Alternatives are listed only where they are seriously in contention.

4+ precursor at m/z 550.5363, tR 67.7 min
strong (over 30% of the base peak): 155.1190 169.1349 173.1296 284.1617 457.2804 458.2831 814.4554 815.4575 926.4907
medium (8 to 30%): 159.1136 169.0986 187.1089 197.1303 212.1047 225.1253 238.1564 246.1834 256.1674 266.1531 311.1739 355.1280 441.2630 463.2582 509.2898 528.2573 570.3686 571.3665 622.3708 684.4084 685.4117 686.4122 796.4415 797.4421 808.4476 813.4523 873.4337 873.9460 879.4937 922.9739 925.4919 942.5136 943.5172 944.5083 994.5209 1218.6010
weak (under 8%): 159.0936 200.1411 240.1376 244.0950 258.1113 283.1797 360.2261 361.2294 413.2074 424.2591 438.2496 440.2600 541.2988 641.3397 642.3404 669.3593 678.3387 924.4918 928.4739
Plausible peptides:
1. VSAPVNLYHSHDAWLAHPK[Carbamidomethyl]	very weak, 30%
2. VSAPVNLYHSHDAWLAH[Carbamidomethyl]PK	very weak, 10%
Measured neutral mass: 2198.116 Da
Peak identities, assuming the first: immonium W = 159.0936, a2 = 159.1136, b2-18 = 169.0986, b2 = 187.1089, b3-18 = 240.1376, y2-18 = 283.1797, y2-17 = 284.1617, y3 = 438.2496, y4 = 509.2898, y5 = 622.3708, y11^2+ = 678.3387, y6 = 808.4476, y14^2+ = 873.4337, y7 = 879.4937, y15^2+ = 922.9739, y8 = 994.5209, y10 = 1218.6010

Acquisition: Origin (species): Bombyx mori. Conditions of this sample: material: whole animal; time: egg, freshly laid (white); stage: egg. The digest was prepared with trypsin. Instrument used: Orbitrap Exploris 480. Fragmentation used: HCD.